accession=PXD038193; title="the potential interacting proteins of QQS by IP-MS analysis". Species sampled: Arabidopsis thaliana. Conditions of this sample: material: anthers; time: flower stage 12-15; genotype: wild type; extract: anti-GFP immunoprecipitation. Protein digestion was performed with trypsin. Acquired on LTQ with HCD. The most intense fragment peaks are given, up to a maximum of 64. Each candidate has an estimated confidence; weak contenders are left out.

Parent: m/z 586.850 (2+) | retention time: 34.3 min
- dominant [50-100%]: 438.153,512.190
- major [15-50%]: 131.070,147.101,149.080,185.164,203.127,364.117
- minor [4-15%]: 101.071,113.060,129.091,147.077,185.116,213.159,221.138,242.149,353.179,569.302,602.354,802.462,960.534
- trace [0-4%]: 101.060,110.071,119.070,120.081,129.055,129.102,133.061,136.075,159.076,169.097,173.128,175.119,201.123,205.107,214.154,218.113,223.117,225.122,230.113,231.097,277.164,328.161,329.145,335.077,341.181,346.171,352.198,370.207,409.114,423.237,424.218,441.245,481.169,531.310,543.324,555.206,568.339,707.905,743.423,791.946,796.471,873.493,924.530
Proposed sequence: IVSASIAGDIVK
Assignment confidence: leaning, 65%
Neutral mass: 1171.685 Da
Annotated peaks: y(5) 531.310 | y(6) 602.354 | y(8) 802.462 | y(9) 873.493 | y(10) 960.534 | b(2) 213.159 | y(1)-H2O 129.102 | a(2) 185.164